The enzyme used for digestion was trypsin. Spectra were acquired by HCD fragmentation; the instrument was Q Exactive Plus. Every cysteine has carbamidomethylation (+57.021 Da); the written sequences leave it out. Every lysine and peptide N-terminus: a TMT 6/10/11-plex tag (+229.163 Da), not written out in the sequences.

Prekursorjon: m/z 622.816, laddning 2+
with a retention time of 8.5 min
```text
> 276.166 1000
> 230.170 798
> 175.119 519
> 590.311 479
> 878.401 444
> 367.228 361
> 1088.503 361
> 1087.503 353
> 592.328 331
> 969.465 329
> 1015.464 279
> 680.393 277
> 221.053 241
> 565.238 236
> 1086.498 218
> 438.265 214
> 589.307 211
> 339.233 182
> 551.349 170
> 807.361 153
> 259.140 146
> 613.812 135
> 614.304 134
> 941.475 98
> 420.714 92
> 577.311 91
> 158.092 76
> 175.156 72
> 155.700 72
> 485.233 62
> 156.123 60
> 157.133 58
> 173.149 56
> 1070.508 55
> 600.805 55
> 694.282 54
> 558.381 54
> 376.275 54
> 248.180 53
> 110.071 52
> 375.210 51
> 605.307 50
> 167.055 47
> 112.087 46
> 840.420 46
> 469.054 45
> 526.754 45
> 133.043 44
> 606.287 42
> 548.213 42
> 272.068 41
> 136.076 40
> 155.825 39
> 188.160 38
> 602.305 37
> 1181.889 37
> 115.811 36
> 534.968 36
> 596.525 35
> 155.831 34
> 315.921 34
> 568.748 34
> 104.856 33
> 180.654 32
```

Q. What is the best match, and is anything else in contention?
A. HALECETR
Assignment confidence: 99%
Competing matches: none in contention

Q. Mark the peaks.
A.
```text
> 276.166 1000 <y2>
> 230.170 798 <cleaved tag>
> 175.119 519 <y1>
> 590.311 479 <n/a>
> 878.401 444 <y7>
> 367.228 361 <b1>
> 1088.503 361 <n/a>
> 1087.503 353 <n/a>
> 592.328 331 <n/a>
> 969.465 329 <b6>
> 1015.464 279 <n/a>
> 680.393 277 <b4>
> 221.053 241 <n/a>
> 565.238 236 <y4>
> 1086.498 218 <n/a>
> 438.265 214 <b2>
> 589.307 211 <n/a>
> 339.233 182 <a1>
> 551.349 170 <b3>
> 807.361 153 <y6>
> 259.140 146 <y2-NH3>
> 613.812 135 <prec-H2O(2+)>
> 614.304 134 <prec-NH3(2+)>
> 941.475 98 <a6>
> 420.714 92 <b5(2+)>
> 577.311 91 <n/a>
> 158.092 76 <y1-NH3>
> 175.156 72 <n/a>
> 155.700 72 <n/a>
> 485.233 62 <b6(2+)>
> 156.123 60 <n/a>
> 157.133 58 <n/a>
> 173.149 56 <n/a>
> 1070.508 55 <b7>
> 600.805 55 <n/a>
> 694.282 54 <y5>
> 558.381 54 <n/a>
> 376.275 54 <n/a>
> 248.180 53 <n/a>
> 110.071 52 <imm(H)>
> 375.210 51 <n/a>
> 605.307 50 <n/a>
> 167.055 47 <n/a>
> 112.087 46 <imm(R-NH3)>
> 840.420 46 <b5>
> 469.054 45 <n/a>
> 526.754 45 <b7-H2O(2+)>
> 133.043 44 <imm(C(cam))>
> 606.287 42 <n/a>
> 548.213 42 <y4-NH3>
> 272.068 41 <n/a>
> 136.076 40 <n/a>
> 155.825 39 <n/a>
> 188.160 38 <n/a>
> 602.305 37 <n/a>
> 1181.889 37 <n/a>
> 115.811 36 <n/a>
> 534.968 36 <n/a>
> 596.525 35 <n/a>
> 155.831 34 <n/a>
> 315.921 34 <n/a>
> 568.748 34 <n/a>
> 104.856 33 <n/a>
> 180.654 32 <n/a>
```